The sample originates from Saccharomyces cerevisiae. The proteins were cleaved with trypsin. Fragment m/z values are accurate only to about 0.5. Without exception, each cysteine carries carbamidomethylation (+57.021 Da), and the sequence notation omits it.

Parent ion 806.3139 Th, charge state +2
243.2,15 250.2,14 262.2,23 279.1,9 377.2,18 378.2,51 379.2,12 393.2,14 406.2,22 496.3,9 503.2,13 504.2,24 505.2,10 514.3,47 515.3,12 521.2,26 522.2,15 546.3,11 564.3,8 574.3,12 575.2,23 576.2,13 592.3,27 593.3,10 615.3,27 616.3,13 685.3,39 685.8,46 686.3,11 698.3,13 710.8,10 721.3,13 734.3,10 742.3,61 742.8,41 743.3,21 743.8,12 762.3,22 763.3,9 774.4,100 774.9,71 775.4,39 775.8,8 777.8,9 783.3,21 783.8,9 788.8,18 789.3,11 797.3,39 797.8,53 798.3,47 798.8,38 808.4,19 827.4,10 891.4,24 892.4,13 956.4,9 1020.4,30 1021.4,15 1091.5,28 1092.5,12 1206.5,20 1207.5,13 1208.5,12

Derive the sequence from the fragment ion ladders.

The neutral mass of the precursor (m/z 806.3139, 2+) is 1610.613 Da.

y ladder as read from the C-terminus, with water plus a proton (19.018) as the base:
y2 262.2: +243.2 = a gap, perhaps D + K/Q, or E + N, or G + W, or R + S
y3 377.2: +115.0 = D
y4 514.3: +137.1 = H
y5 615.3: +101.0 = T
y6 762.3: +147.0 = maybe F, or M(+15.99)
y7 891.4: +129.1 = E
y8 1020.4: +129.0 = E
y9 1091.5: +71.1 = A
y10 1206.5: +115.0 = D
Taking the last y ion from MH+ leaves 405.1 = an open gap

b ladder, read from the N-terminal end, beginning with a proton (1.007):
b? 243.2: +242.2 = a gap, perhaps E + L/I, or K/Q + N
b? 406.2: +163.0 = Y
b? 521.2: +115.0 = D
b? 592.3: +71.1 = A
b? 721.3: +129.0 = E

Result: [242.2 Da]YDAEE[147.0 Da]THD[243.2 Da], incomplete where a mass is shown.

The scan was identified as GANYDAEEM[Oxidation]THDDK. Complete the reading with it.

Gap 242.2 -> GAN (242.102)
Gap 147.0 -> M[Oxidation] (147.035)
Gap 243.2 -> DK (243.122)
The peptide's calculated mass is 1610.615 Da.

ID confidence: 99%
Peak assignments:
| m/z | ion |
|---|---|
| 742.3 | y12^2 |
| 378.2 | a4 |
| 514.3 | y4 |
| 797.3 | p-H2O^2 |
| 685.3 | y11^2 |
| 1020.4 | y8 |
| 1091.5 | y9 |
| 615.3 | y5 |
| 592.3 | b6 |
| 521.2 | b5 |
| 504.2 | b5-NH3 |
| 891.4 | y7 |
| 262.2 | y2 |
| 575.2 | b6-NH3 |
| 406.2 | b4 |
| 762.3 | y6 |
| 1206.5 | y10 |
| 377.2 | y3 |
| 243.2 | b3 |
| 1021.4 | y8 M+1 |
| 721.3 | b7 |
| 503.2 | b5-H2O |
| 1207.5 | y10 M+1 |
| 616.3 | y5 M+1 |
| 892.4 | y7 M+1 |
| 515.3 | y4 M+1 |
| 1092.5 | y9 M+1 |
| 574.3 | b6-H2O |
| 546.3 | y9^2 |
| 505.2 | b5-NH3 M+1 |
| 593.3 | b6 M+1 |
| 763.3 | y6 M+1 |
| 496.3 | y4-H2O |
| 777.8 | y13^2 |
| 564.3 | a6 |